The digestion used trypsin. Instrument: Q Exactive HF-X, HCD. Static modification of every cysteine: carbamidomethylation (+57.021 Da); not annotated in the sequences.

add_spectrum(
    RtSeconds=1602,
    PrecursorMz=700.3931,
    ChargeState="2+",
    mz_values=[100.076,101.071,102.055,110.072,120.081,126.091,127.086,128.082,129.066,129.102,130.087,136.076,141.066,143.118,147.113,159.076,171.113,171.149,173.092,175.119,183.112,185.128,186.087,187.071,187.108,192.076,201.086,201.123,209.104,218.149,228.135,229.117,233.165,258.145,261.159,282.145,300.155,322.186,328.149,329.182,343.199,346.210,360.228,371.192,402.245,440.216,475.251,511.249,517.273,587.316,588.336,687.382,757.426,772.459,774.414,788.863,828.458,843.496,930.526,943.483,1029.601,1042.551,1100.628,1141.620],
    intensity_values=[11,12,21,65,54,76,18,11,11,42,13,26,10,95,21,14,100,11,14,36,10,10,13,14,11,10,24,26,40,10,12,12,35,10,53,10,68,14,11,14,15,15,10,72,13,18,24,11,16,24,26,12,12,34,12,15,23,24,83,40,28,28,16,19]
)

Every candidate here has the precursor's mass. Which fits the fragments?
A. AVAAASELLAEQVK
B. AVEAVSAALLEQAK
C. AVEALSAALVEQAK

The answer is AVEAVSAALLEQAK, option B. Ion matches (b and y): 2 for A, 13 for B and 9 for C.

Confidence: 0.99
Interpreted peaks: y1 (147.113), y2 (218.149), y3 (346.210), y4 (475.251), y5 (588.336), y7 (772.459), y8 (843.496), y9 (930.526), y10 (1029.601), y11 (1100.628), b2 (171.113), b3 (300.155), b4 (371.192), y1-H2O (129.102), y1-NH3 (130.087), y2-NH3 (201.123), y3-NH3 (329.182), b3-H2O (282.145), a2 (143.118), a4 (343.199), int SA-H2O (141.066), int SA (159.076), int EA-CO (173.092), int AL (185.128), int VS (187.108), int EA (201.086), int VE (229.117), int AVS (258.145), imm Q (101.071), imm E (102.055)